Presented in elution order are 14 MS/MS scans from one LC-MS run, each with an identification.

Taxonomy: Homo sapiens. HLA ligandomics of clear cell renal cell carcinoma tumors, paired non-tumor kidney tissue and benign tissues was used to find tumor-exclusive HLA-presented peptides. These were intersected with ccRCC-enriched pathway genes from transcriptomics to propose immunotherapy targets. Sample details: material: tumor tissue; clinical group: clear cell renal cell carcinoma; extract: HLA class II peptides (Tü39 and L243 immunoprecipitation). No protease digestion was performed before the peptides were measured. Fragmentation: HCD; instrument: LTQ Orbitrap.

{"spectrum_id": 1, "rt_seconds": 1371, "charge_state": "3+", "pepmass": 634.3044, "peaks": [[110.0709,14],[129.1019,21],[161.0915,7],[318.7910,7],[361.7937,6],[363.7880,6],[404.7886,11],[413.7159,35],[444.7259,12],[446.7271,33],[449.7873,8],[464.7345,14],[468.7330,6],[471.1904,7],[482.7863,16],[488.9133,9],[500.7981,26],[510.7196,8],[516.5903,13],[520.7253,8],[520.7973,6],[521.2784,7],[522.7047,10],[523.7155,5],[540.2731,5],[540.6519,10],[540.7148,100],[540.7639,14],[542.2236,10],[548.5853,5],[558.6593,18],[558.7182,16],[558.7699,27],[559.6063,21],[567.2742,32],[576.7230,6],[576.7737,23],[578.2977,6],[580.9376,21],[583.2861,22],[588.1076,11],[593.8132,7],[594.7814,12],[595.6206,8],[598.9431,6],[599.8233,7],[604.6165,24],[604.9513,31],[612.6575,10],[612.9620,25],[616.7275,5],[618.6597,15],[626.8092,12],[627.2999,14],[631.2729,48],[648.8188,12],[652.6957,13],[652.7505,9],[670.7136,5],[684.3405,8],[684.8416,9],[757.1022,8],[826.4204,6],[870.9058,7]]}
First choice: RRGNVAGDSKNDPPM(ox)EAA [0.90]
Explained peaks:
* 161.0915 = y2
* 413.7159 = b8^2
* 521.2784 = b10^2
* 567.2742 = y6-64
* 578.2977 = b11^2
* 626.8092 = b12-18^2
* 627.2999 = b12-17^2
* 631.2729 = y6
* 684.3405 = b13^2
* 684.8416 = b13^2 M+1
* 826.4204 = b8
* 870.9058 = b16^2

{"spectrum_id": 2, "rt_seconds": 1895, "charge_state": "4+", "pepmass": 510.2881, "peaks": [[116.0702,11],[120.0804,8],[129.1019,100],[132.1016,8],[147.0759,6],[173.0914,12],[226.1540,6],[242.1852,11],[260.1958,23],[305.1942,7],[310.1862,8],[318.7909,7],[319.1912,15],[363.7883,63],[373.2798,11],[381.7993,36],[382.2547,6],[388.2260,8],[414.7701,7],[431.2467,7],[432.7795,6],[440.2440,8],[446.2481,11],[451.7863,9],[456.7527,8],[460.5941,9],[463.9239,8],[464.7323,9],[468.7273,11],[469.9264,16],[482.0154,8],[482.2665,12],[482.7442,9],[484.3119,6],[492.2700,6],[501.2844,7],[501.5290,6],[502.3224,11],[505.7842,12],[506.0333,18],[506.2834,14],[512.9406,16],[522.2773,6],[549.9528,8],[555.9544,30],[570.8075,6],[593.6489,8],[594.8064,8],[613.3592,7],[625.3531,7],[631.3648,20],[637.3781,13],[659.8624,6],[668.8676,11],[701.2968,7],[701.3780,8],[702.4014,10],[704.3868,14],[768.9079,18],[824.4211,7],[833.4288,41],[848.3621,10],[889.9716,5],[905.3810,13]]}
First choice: PRKPSAPKKGDSSAEELKL [0.99]
Explained peaks:
* 132.1016 = y1
* 226.1540 = int. KP
* 242.1852 = y2-18
* 260.1958 = y2
* 310.1862 = b6-18^2
* 319.1912 = b6^2
* 373.2798 = y3
* 382.2547 = b3
* 388.2260 = b11^3
* 446.2481 = b13^3
* 469.9264 = b14^3
* 484.3119 = y4-18
* 502.3224 = y4
* 505.7842 = precursor-18^4
* 506.0333 = precursor-17^4
* 506.2834 = precursor-17^4 M+1
* 512.9406 = b15^3
* 555.9544 = b16^3
* 593.6489 = b17^3
* 613.3592 = y5-18
* 625.3531 = b12^2
* 631.3648 = y5
* 637.3781 = b6
* 659.8624 = b13-18^2
* 668.8676 = b13^2
* 701.3780 = y13^2
* 702.4014 = y6
* 704.3868 = b14^2
* 768.9079 = b15^2
* 824.4211 = b16-18^2
* 833.4288 = b16^2
* 889.9716 = b17^2

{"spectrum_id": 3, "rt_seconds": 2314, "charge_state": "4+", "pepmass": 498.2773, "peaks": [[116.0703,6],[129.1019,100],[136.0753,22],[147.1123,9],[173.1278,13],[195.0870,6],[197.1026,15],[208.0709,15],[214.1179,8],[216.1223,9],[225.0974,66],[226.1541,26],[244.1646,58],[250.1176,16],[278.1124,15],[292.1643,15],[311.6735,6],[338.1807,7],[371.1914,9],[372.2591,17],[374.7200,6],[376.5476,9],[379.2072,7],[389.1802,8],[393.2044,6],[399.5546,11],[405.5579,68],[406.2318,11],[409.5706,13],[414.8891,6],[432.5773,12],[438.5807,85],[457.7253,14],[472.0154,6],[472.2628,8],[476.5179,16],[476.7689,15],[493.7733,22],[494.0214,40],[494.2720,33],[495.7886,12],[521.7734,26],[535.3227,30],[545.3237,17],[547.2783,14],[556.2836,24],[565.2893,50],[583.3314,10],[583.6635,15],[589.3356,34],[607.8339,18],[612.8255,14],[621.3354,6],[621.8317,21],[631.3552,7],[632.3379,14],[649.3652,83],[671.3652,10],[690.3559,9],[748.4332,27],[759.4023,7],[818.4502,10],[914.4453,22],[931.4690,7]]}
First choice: SHLRQYEKSIVNYKPK [0.99]
Explained peaks:
* 129.1019 = y1-18
* 136.0753 = imm. Y
* 147.1123 = y1
* 197.1026 = a2
* 214.1179 = int. VN
* 225.0974 = b2
* 226.1541 = y2-18
* 244.1646 = y2
* 250.1176 = int. NY-28
* 278.1124 = int. NY
* 292.1643 = int. YK
* 311.6735 = b5^2
* 338.1807 = b3
* 372.2591 = y3
* 374.7200 = y6^2
* 393.2044 = b6^2
* 414.8891 = b10^3
* 457.7253 = b7^2
* 476.5179 = y15^4
* 476.7689 = y15^4 M+1
* 493.7733 = precursor-18^4
* 494.0214 = precursor-17^4
* 494.2720 = precursor-17^4 M+1
* 521.7734 = b8^2
* 535.3227 = y4
* 556.2836 = b9-18^2
* 565.2893 = b9^2
* 589.3356 = y14^3
* 612.8255 = b10-18^2
* 621.8317 = b10^2
* 632.3379 = y5-17
* 649.3652 = y5
* 671.3652 = b11^2
* 748.4332 = y6
* 818.4502 = y13-17^2
* 914.4453 = b7

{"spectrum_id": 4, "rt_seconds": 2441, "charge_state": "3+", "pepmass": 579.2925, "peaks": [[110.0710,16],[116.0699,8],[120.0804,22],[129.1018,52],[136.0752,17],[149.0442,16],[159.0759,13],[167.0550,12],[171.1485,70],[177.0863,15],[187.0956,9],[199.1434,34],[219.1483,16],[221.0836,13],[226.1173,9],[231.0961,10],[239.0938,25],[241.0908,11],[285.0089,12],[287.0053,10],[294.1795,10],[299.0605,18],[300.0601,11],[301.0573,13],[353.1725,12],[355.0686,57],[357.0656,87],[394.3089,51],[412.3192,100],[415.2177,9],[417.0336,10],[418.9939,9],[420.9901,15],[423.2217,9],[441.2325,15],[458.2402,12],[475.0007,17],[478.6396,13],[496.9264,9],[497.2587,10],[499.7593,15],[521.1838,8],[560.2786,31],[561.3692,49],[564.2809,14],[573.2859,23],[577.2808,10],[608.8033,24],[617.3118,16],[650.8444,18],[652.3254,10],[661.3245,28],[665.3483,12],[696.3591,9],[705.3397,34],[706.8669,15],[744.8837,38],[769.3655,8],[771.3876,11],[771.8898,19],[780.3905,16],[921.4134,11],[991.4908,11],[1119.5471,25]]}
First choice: VVTDPRADHQPLTEAS [0.90]
Explained peaks:
* 110.0710 = imm. H
* 159.0759 = y2-18
* 171.1485 = a2
* 177.0863 = y2
* 199.1434 = b2
* 415.2177 = b4
* 441.2325 = int. PLTE
* 560.2786 = b10^2
* 573.2859 = precursor-18^3
* 577.2808 = int. PRADH
* 608.8033 = b11^2
* 617.3118 = y6
* 652.3254 = y12-18^2
* 661.3245 = y12^2
* 665.3483 = b12^2
* 705.3397 = int. PRADHQ
* 706.8669 = b13-18^2
* 769.3655 = y14^2
* 771.3876 = b14-18^2
* 771.8898 = b14-18^2 M+1
* 780.3905 = b14^2
* 991.4908 = b9
* 1119.5471 = b10

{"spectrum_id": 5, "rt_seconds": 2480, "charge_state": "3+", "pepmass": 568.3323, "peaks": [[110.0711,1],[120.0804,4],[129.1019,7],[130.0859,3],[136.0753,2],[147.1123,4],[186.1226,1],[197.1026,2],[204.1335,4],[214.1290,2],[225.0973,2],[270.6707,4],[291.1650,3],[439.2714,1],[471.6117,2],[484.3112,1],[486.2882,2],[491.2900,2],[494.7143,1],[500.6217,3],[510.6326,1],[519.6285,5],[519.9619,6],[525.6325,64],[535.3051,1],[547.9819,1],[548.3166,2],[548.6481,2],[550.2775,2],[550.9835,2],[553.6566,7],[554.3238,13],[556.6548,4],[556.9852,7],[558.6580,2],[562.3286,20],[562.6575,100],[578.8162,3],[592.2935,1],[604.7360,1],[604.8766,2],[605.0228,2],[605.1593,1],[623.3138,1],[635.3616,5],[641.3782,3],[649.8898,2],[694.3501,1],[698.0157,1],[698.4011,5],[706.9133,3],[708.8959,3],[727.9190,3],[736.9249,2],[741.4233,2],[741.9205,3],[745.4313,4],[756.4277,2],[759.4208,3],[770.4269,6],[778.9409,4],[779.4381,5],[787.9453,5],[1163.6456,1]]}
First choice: GRIGRLVTRAAFNSGK [0.99]
Explained peaks:
* 120.0804 = imm. F
* 129.1019 = y1-18
* 130.0859 = y1-17
* 147.1123 = y1
* 186.1226 = y2-18
* 197.1026 = b2-17
* 204.1335 = y2
* 214.1290 = b2
* 270.6707 = b5^2
* 291.1650 = y3
* 562.3286 = precursor-18^3
* 562.6575 = precursor-17^3
* 623.3138 = y6
* 641.3782 = b12-17^2
* 649.8898 = b12^2
* 694.3501 = y7
* 698.4011 = b13-17^2
* 706.9133 = b13^2
* 736.9249 = y14-17^2
* 741.4233 = b14-18^2
* 741.9205 = b14-17^2
* 745.4313 = y14^2
* 770.4269 = b15-17^2
* 778.9409 = b15^2
* 779.4381 = b15^2 M+1
* 1163.6456 = y11

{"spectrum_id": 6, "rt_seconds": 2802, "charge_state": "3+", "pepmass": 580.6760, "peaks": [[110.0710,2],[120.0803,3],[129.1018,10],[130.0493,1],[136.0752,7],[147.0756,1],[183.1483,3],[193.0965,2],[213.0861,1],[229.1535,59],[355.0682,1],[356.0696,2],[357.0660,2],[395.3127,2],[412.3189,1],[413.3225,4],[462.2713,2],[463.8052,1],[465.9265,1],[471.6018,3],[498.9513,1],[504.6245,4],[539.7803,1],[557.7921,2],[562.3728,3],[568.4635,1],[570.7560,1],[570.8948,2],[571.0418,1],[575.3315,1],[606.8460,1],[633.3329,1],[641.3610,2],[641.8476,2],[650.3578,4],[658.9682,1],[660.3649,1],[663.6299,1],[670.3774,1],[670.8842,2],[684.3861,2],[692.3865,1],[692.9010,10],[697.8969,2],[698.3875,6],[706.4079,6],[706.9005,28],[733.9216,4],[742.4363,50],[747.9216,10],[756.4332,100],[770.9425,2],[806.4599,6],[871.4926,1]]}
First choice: KAVRVSTEANRSIVPI [0.90]
Explained peaks:
* 229.1535 = y2
* 606.8460 = b11^2
* 641.8476 = b12-17^2
* 650.3578 = b12^2
* 697.8969 = b13-18^2
* 698.3875 = b13-17^2
* 706.9005 = b13^2
* 747.9216 = b14-17^2
* 756.4332 = b14^2
* 770.9425 = y14^2
* 806.4599 = y15^2
* 871.4926 = b8

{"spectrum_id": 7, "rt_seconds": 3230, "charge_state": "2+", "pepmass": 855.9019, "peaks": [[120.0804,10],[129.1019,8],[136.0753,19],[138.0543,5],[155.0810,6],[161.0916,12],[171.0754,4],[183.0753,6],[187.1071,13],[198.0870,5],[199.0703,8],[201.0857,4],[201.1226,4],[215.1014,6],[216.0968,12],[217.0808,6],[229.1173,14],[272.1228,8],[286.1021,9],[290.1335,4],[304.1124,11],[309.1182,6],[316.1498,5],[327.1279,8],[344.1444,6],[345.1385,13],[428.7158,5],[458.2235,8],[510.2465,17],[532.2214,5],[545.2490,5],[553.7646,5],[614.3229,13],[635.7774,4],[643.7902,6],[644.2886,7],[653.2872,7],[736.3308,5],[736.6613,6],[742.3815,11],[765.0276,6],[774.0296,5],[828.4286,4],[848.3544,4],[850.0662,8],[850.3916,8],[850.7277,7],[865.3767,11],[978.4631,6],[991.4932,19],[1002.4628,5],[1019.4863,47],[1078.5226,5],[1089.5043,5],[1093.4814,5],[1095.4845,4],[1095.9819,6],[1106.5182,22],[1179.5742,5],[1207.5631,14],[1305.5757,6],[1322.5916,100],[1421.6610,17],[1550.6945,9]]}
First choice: (ac)-SSQIRQNYSTDVEAA [0.99]
Explained peaks:
* 136.0753 = imm. Y
* 161.0916 = y2
* 183.0753 = int. EA-18
* 187.1071 = int. DV-28
* 198.0870 = int. SQ-18
* 199.0703 = b2-18
* 201.0857 = int. EA
* 201.1226 = int. VE-28
* 215.1014 = int. DV
* 216.0968 = int. SQ
* 217.0808 = b2
* 229.1173 = int. VE
* 272.1228 = y3-18
* 286.1021 = int. STD-18
* 290.1335 = y3
* 304.1124 = int. STD
* 316.1498 = int. TDV
* 327.1279 = b3-18
* 344.1444 = int. DVE
* 345.1385 = b3
* 428.7158 = b7^2
* 458.2235 = b4
* 510.2465 = b8^2
* 545.2490 = b9-17^2
* 553.7646 = b9^2
* 614.3229 = b5
* 653.2872 = b11-17^2
* 742.3815 = b6
* 991.4932 = a8
* 1002.4628 = b8-17
* 1019.4863 = b8
* 1078.5226 = a9
* 1106.5182 = b9
* 1179.5742 = a10
* 1207.5631 = b10
* 1305.5757 = b11-17
* 1322.5916 = b11
* 1421.6610 = b12
* 1550.6945 = b13

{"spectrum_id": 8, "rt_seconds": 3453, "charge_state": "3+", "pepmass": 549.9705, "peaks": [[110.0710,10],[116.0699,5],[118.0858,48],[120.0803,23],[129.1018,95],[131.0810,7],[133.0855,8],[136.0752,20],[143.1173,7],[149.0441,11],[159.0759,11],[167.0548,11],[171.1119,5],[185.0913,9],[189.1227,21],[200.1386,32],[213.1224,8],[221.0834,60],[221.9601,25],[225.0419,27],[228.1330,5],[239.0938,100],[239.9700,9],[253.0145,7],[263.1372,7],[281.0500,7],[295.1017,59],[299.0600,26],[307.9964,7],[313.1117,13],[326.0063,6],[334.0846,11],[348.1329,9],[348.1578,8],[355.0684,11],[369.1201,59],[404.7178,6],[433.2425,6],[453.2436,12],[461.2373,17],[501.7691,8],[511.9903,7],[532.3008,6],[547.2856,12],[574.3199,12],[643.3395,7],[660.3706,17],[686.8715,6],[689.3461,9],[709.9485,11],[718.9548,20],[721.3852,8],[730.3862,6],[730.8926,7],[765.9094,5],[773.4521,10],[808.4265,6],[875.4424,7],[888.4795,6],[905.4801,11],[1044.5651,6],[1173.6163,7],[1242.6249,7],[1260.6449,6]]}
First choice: AKPSYLIDKNLESAV [0.98]
Explained peaks:
* 118.0858 = y1
* 136.0752 = imm. Y
* 171.1119 = y2-18
* 189.1227 = y2
* 200.1386 = b2
* 547.2856 = b5
* 643.3395 = b6-17
* 660.3706 = b6
* 686.8715 = b12^2
* 721.3852 = b13-18^2
* 730.3862 = b13^2
* 730.8926 = b13^2 M+1
* 765.9094 = b14^2
* 773.4521 = b7
* 875.4424 = y8
* 888.4795 = b8

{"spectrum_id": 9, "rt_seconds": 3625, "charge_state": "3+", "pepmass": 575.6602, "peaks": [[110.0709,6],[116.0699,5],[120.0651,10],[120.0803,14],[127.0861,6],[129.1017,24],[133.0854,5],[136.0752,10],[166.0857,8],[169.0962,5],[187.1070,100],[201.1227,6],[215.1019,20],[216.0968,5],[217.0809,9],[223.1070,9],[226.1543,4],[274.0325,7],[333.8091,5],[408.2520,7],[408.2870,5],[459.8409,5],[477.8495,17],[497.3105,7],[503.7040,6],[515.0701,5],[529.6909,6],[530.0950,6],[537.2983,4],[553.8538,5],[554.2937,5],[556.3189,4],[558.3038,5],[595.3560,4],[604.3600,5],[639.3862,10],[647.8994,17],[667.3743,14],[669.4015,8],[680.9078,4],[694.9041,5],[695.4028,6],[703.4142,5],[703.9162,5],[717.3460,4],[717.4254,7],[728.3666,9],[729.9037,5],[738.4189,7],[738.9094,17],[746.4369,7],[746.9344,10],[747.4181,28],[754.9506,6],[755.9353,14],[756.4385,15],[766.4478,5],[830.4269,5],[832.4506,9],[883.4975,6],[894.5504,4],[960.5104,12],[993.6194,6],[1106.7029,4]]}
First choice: DVGTLQRLPKVIGNQS [0.90]
Explained peaks:
* 187.1070 = a2
* 215.1019 = b2
* 216.0968 = y2-18
* 217.0809 = y2-17
* 595.3560 = b11-18^2
* 604.3600 = b11^2
* 746.4369 = b14^2
* 746.9344 = y14-18^2
* 747.4181 = y14-17^2
* 755.9353 = y14^2
* 756.4385 = y14^2 M+1
* 883.4975 = b8

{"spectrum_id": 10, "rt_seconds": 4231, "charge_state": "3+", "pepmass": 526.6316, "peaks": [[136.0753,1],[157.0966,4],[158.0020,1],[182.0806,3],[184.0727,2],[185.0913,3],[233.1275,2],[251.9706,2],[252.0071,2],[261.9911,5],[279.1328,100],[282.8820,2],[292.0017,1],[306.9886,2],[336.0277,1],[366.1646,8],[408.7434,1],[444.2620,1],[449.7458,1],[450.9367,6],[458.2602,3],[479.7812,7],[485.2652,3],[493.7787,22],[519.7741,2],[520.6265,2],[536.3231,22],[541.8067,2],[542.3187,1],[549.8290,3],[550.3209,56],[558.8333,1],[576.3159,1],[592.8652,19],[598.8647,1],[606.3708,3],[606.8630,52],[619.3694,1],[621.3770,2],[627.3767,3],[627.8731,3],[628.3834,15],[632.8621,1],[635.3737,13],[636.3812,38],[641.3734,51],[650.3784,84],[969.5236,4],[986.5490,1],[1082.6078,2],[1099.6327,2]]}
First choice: GPRRYTIAALLSPY [0.90]
Explained peaks:
* 136.0753 = imm. Y
* 157.0966 = int. SP-28
* 182.0806 = y1
* 185.0913 = int. SP
* 279.1328 = y2
* 366.1646 = y3
* 449.7458 = b8-17^2
* 458.2602 = b8^2
* 485.2652 = b9-17^2
* 493.7787 = b9^2
* 520.6265 = precursor-18^3
* 541.8067 = b10-17^2
* 550.3209 = b10^2
* 606.8630 = b11^2
* 641.3734 = b12-18^2
* 650.3784 = b12^2
* 969.5236 = b9-17
* 986.5490 = b9
* 1082.6078 = b10-17
* 1099.6327 = b10

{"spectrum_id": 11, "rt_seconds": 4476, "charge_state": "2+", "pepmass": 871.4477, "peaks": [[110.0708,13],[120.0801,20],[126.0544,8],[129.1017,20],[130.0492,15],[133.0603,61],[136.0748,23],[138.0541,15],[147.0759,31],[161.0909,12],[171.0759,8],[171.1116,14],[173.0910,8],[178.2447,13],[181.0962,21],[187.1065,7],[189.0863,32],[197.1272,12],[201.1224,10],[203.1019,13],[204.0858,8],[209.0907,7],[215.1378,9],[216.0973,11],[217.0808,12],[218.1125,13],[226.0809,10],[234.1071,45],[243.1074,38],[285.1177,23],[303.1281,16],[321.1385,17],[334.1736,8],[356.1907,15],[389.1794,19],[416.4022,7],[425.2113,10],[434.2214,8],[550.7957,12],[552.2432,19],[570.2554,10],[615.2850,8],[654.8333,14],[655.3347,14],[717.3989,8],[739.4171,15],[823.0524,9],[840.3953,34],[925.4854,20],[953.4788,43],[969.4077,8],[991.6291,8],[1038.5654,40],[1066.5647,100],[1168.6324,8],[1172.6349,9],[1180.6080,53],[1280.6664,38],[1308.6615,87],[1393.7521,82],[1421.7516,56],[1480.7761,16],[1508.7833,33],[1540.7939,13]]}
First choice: (pyro)-QPPTYNRIINQISTN [0.99]
Explained peaks:
* 133.0603 = y1
* 136.0748 = imm. Y
* 161.0909 = int. ST-28
* 171.0759 = int. ST-18
* 181.0962 = a2
* 189.0863 = int. ST
* 201.1224 = int. IS
* 209.0907 = b2
* 216.0973 = y2-18
* 217.0808 = y2-17
* 234.1071 = y2
* 243.1074 = int. NQ
* 303.1281 = y3-18
* 321.1385 = y3
* 356.1907 = int. INQ
* 389.1794 = b4-18
* 434.2214 = y4
* 552.2432 = b5-18
* 570.2554 = b5
* 654.8333 = b11^2
* 655.3347 = b11^2 M+1
* 840.3953 = b7
* 925.4854 = a8
* 953.4788 = b8
* 1038.5654 = a9
* 1066.5647 = b9
* 1172.6349 = y10
* 1180.6080 = b10
* 1280.6664 = a11
* 1308.6615 = b11
* 1393.7521 = a12
* 1421.7516 = b12
* 1480.7761 = a13
* 1508.7833 = b13

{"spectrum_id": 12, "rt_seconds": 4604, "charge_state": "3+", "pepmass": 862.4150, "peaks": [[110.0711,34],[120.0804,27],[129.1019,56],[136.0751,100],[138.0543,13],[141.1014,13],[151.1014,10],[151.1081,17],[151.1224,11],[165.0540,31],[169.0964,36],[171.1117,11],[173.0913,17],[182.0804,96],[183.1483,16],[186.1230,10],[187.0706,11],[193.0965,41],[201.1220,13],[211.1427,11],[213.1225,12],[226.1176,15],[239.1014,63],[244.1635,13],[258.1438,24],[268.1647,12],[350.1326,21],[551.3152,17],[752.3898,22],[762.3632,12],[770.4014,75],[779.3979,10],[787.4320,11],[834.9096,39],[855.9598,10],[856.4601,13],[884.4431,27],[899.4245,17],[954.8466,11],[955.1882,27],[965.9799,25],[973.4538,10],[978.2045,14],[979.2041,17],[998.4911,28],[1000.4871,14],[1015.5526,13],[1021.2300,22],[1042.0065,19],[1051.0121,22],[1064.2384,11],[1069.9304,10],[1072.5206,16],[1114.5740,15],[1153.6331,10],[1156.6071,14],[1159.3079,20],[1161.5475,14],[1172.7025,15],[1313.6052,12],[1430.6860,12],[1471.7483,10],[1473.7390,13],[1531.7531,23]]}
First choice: KDSPQTIPTYTDALHVYSTVEGY [0.90]
Explained peaks:
* 110.0711 = imm. H
* 136.0751 = imm. Y
* 182.0804 = y1
* 183.1483 = int. IP-28
* 187.0706 = int. DA
* 201.1220 = int. TV
* 211.1427 = int. IP
* 226.1176 = b2-18
* 239.1014 = y2
* 350.1326 = y3-18
* 752.3898 = b7-18
* 770.4014 = b7
* 834.9096 = b15^2
* 884.4431 = b16^2
* 965.9799 = b17^2
* 1000.4871 = b18-18^2
* 1051.0121 = b19-18^2
* 1531.7531 = b14

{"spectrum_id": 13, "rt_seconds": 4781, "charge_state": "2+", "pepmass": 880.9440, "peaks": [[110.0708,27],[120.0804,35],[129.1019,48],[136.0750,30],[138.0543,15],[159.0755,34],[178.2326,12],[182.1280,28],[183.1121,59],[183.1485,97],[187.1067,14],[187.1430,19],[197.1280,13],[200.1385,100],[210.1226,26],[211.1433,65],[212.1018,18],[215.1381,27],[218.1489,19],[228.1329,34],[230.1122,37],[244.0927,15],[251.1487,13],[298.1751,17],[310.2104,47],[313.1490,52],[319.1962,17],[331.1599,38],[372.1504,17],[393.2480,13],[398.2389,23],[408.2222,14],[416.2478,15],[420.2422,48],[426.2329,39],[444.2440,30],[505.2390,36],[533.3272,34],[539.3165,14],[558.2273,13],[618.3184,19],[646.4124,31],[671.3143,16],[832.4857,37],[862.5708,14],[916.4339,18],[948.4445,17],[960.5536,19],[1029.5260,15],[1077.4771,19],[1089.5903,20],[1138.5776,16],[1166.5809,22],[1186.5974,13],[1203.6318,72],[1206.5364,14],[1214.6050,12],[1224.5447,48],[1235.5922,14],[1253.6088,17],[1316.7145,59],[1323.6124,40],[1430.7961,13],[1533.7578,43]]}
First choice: QVPIVFENTDLHSYV [0.99]
Explained peaks:
* 110.0708 = imm. H
* 120.0804 = imm. F
* 136.0750 = imm. Y
* 200.1385 = a2
* 210.1226 = b2-18
* 228.1329 = b2
* 310.2104 = int. VPI
* 505.2390 = y4
* 618.3184 = y5
* 948.4445 = y8
* 1077.4771 = y9
* 1206.5364 = y10-18
* 1224.5447 = y10
* 1323.6124 = y11
* 1533.7578 = y13
Likely co-fragmented peptide: TGATLINEQWLLTTAK (2+, m/z 880.48): b2 159.0755, y2 218.1489, b3 230.1122, y3 319.1962, b4 331.1599, y4 420.2422, b5 444.2440, y5 533.3272, y6 646.4124, y7 832.4857, y9 1089.5903, y10 1203.6318, y11 1316.7145

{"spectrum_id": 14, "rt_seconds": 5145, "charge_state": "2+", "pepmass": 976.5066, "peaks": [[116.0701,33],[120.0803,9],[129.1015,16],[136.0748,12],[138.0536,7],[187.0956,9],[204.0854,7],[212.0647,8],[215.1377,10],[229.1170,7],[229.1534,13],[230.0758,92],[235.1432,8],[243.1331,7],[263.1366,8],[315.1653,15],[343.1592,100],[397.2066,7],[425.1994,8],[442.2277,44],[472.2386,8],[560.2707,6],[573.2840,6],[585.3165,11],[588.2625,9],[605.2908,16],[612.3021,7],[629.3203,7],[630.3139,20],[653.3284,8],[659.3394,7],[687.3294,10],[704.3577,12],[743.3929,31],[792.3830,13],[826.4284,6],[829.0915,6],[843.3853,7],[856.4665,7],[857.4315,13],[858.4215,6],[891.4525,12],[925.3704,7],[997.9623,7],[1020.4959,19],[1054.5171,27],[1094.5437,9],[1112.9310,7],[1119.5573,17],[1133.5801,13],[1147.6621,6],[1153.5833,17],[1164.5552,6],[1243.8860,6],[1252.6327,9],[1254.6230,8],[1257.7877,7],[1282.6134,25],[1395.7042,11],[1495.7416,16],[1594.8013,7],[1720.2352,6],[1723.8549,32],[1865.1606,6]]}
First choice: DNLVYVYNLGTKDVEIP [0.99]
Explained peaks:
* 116.0701 = y1
* 136.0748 = imm. Y
* 212.0647 = b2-18
* 215.1377 = int. EI-28
* 229.1170 = int. VE
* 229.1534 = y2
* 230.0758 = b2
* 235.1432 = int. VY-28
* 243.1331 = int. EI
* 263.1366 = int. VY
* 315.1653 = a3
* 343.1592 = b3
* 425.1994 = b4-17
* 442.2277 = b4
* 472.2386 = int. KDVE
* 588.2625 = b5-17
* 605.2908 = b5
* 687.3294 = b6-17
* 704.3577 = b6
* 1094.5437 = b9
* 1495.7416 = b13
* 1594.8013 = b14
* 1723.8549 = b15